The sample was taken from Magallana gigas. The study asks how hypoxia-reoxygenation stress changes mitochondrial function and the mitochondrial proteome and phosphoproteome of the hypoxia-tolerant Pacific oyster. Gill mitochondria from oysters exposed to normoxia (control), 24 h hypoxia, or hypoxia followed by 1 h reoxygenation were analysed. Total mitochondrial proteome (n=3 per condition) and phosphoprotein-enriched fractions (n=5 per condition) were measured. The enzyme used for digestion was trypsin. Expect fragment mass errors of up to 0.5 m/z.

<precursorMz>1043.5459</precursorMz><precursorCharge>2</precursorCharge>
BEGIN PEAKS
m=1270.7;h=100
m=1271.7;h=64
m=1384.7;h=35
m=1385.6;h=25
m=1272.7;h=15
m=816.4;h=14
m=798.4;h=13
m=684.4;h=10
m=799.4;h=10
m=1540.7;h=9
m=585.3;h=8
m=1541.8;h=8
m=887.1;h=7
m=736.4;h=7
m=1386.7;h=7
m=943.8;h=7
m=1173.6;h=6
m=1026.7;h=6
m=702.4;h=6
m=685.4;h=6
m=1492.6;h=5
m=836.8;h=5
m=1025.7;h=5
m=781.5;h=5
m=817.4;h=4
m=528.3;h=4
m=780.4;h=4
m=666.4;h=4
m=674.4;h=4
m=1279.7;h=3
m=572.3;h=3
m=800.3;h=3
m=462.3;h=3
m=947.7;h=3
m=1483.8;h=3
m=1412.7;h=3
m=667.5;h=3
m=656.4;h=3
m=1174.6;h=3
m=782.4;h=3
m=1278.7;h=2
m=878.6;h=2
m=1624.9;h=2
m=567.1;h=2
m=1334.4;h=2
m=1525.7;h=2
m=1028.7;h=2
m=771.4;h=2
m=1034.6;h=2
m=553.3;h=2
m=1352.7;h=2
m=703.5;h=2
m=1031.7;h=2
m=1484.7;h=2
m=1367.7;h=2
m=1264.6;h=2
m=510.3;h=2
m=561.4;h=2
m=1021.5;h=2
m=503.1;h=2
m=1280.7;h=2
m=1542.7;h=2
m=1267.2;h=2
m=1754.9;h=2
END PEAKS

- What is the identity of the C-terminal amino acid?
  K, that is, lysine.

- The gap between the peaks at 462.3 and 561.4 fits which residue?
  The peaks are 99.1 apart, matching valine (V) with residue mass 99.1.

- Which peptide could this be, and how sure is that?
  SILTMGVNPPESWLVESVK
Certainty: very strong, 99%

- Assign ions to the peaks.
  462.3 y4, 528.3 b5-H2O, 561.4 y5, 585.3 b6-H2O, 656.4 y6-H2O, 684.4 b7-H2O, 685.4 b7-H2O M+1, 702.4 b7, 703.5 b7 M+1, 798.4 b8-H2O, 816.4 b8, 817.4 b8 M+1, 1034.6 p-H2O²⁺, 1173.6 y10, 1174.6 y10 M+1, 1270.7 y11, 1271.7 y11 M+1, 1367.7 y12-NH3, 1384.7 y12, 1385.6 y12 M+1, 1412.7 b13, 1483.8 y13, 1484.7 y13 M+1, 1525.7 b14, 1540.7 y14, 1541.8 y14 M+1, 1624.9 b15, 1754.9 y16-H2O

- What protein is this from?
  UDP-glucose:glycoprotein glucosyltransferase 1 (A0A8W8IXA6), residues 1049 to 1067; it is shared, with other genes numbering 1.

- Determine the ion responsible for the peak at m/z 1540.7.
  m/z 1540.7, ion y14, the last 14 residues (GVNPPESWLVESVK), charge 1+.